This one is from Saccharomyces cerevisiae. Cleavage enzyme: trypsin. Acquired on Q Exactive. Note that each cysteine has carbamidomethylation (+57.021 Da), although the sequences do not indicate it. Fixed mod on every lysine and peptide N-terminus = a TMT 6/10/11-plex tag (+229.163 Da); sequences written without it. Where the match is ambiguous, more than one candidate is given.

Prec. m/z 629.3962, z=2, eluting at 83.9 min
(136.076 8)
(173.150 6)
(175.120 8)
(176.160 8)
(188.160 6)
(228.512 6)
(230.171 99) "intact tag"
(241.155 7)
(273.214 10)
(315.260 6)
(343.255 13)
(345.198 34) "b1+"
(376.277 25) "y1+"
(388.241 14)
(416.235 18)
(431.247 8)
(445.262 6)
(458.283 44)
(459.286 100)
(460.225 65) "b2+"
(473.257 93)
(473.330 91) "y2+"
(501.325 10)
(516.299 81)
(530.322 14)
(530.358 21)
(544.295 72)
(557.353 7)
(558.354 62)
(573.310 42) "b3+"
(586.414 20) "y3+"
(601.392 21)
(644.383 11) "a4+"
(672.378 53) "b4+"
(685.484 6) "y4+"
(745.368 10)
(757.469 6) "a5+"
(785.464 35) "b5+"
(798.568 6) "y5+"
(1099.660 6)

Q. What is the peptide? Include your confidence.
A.
* DDIVLPK | 0.99

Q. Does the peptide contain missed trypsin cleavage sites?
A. No, none.